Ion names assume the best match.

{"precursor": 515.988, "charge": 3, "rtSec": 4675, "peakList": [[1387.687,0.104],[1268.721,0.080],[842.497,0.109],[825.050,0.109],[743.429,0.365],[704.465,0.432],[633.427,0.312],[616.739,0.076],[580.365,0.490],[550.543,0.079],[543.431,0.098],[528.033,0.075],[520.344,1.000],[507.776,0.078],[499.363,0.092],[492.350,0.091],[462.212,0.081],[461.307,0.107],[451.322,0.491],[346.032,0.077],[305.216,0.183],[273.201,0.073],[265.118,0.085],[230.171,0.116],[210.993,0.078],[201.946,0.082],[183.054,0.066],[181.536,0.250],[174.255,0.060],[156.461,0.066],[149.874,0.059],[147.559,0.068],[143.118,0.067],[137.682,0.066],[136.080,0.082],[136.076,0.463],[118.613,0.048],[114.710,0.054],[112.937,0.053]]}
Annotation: 136.076: imm Y, 305.216: tag ion, 451.322: y1, 492.350: a2, 520.344: b2, 580.365: y2, 633.427: b3, 704.465: b4, 743.429: y3, 842.497: y4
Assignment: SK(tmtpro)IAVYEK(tmtpro) [confident, 99%]
PTMs: a TMTpro tag on K2 and a TMTpro tag on K8; Elemental formula: C59[13C]14H122N12[15N]4O19; Calculated monoisotopic mass: 1544.9423 Da; Bonds covered: 6 of 7; Order not fixed by the main ion series: S1-K2

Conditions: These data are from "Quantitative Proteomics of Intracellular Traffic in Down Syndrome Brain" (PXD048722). The analysed material came from Mus musculus. Conditions of this sample: strain: Ts65Dn x B6C3F1 offspring; material: cerebral cortex synaptic fraction; extract: Triton-insoluble synaptic fraction. The peptides come from proteins digested with trypsin. Which instrument? Orbitrap Fusion.